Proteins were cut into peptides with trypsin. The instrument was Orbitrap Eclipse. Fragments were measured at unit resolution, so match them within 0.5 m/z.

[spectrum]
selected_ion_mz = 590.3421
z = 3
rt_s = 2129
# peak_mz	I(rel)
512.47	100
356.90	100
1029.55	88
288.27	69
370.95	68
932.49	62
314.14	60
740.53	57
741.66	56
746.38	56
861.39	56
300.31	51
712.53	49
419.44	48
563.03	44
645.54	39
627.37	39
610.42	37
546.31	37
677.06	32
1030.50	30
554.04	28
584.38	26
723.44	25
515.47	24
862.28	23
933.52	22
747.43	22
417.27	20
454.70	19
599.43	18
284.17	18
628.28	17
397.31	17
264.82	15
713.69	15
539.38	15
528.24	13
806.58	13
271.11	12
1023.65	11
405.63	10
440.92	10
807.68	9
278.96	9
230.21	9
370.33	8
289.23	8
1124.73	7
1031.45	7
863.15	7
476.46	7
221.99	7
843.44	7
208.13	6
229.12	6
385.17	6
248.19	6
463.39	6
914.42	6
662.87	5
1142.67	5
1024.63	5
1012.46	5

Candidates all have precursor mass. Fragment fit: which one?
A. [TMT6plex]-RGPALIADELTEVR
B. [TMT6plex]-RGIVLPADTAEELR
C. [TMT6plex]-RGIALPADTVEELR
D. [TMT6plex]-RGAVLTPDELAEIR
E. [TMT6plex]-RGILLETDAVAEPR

C, which is [TMT6plex]-RGIALPADTVEELR. Matching b and y ions: 9 for A, 8 for B, 24 for C, 7 for D and 4 for E.

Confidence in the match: 0.99
Marked peaks: [(288.27, "y2 +LR"), (417.27, "y3 +E"), (546.31, "y4 +E"), (645.54, "y5 +V"), (746.38, "y6 +T"), (861.39, "y7 +D"), (932.49, "y8 +A"), (1029.55, "y9 +P"), (515.47, "y9^2"), (1142.67, "y10 +L"), (278.96, "b3^2 +[TMT6plex]-RGI"), (627.37, "b4 +A"), (314.14, "b4^2"), (740.53, "b5 +L"), (370.95, "b5^2"), (419.44, "b6^2 +P"), (454.70, "b7^2 +A"), (1023.65, "b8 +D"), (512.47, "b8^2"), (1124.73, "b9 +T"), (563.03, "b9^2"), (677.06, "b11^2 +VE"), (271.11, "y2-NH3"), (843.44, "y7-H2O"), (914.42, "y8-H2O"), (1012.46, "y9-NH3"), (539.38, "b3-NH3"), (610.42, "b4-NH3"), (723.44, "b5-NH3"), (554.04, "b9-H2O^2"), (599.43, "a4"), (584.38, "parent-H2O^3"), (628.28, "b4 isotope"), (747.43, "y6 isotope"), (862.28, "y7 isotope"), (933.52, "y8 isotope"), (1024.63, "b8 isotope"), (1030.50, "y9 isotope")]